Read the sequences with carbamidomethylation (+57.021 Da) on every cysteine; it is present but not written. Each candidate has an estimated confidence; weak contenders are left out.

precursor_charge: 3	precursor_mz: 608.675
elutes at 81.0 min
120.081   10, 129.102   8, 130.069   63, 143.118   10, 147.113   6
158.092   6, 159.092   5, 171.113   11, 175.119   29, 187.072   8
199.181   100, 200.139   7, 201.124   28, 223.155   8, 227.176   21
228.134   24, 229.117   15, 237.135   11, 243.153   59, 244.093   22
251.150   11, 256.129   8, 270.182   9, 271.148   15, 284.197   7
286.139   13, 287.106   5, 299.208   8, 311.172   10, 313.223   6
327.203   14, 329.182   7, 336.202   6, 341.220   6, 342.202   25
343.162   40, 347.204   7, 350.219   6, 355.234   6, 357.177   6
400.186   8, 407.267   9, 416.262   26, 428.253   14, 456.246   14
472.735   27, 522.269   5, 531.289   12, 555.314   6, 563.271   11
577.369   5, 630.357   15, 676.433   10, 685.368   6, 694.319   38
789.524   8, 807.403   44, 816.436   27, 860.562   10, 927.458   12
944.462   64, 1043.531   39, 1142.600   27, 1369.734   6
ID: LIDLGGIVVHLMSETAR (confidence 99%)
Modified residues: none
Theoretical neutral mass: 1822.9975 Da
Share of listed intensity explained: 59%
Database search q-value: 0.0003
Protein's organism: Treponema denticola
Identified fragments:
120.081   10 (?), 129.102   8 (?), 130.069   63 (?), 143.118   10 (int LG-CO), 147.113   6 (?)
158.092   6 (y1-NH3), 159.092   5 (?), 171.113   11 (int LG), 175.119   29 (y1), 187.072   8 (?)
199.181   100 (a2), 200.139   7 (?), 201.124   28 (int ID-CO), 223.155   8 (int HL-CO), 227.176   21 (b2)
228.134   24 (int LGG), 229.117   15 (int ID), 237.135   11 (int VH), 243.153   59 (?), 244.093   22 (?)
251.150   11 (int HL), 256.129   8 (?), 270.182   9 (int GIV), 271.148   15 (?), 284.197   7 (?)
286.139   13 (int DLG), 287.106   5 (?), 299.208   8 (?), 311.172   10 (?), 313.223   6 (?)
327.203   14 (int GGIV), 329.182   7 (?), 336.202   6 (int VVH), 341.220   6 (int LGGI), 342.202   25 (b3)
343.162   40 (int DLGG), 347.204   7 (y3), 350.219   6 (int VHL), 355.234   6 (?), 357.177   6 (?)
400.186   8 (?), 407.267   9 (?), 416.262   26 (?), 428.253   14 (?), 456.246   14 (?)
472.735   27 (y8^2), 522.269   5 (y9^2), 531.289   12 (?), 555.314   6 (?), 563.271   11 (?)
577.369   5 (?), 630.357   15 (?), 676.433   10 (?), 685.368   6 (y13^2), 694.319   38 (y6)
789.524   8 (?), 807.403   44 (y7), 816.436   27 (?), 860.562   10 (?), 927.458   12 (?)
944.462   64 (y8), 1043.531   39 (y9), 1142.600   27 (y10), 1369.734   6 (y13)

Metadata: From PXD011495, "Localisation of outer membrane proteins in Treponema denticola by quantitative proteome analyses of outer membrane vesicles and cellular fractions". The analysed material came from Treponema denticola ATCC 35405. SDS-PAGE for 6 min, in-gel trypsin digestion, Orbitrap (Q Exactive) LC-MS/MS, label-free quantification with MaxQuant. The sample: strain: ATCC 35405. Proteolytic enzyme: trypsin. Fragmentation: HCD; instrument: Q Exactive.